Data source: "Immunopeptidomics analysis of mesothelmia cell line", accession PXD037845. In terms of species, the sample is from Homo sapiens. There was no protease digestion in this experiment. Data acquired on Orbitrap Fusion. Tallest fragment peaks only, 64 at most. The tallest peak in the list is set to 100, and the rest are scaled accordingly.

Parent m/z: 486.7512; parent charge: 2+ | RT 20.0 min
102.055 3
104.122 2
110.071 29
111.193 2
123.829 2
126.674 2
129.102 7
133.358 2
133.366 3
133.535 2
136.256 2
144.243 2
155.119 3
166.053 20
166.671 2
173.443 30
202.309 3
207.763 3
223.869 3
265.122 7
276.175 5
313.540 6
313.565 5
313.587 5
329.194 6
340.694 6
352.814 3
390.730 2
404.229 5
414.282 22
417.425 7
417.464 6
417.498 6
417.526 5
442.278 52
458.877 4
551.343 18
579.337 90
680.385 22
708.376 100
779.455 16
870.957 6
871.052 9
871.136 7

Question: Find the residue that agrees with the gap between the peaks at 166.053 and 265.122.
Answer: The step is 99.069; valine (V) has residue mass 99.068 and matches it.

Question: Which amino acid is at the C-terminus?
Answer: It is methionine (M).

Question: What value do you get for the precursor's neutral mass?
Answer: 971.488 Da, the result of (m/z minus 1.00728) times 2.

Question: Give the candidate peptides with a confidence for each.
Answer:
* RTAIHEVM(ox) 98%

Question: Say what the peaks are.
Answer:
- imm. E, 102.055
- imm. H, 110.071
- y1, 166.053
- y2, 265.122
- b3, 329.194
- b7^2+, 404.229
- a4, 414.282
- b4, 442.278
- a5, 551.343
- b5, 579.337
- a6, 680.385
- b6, 708.376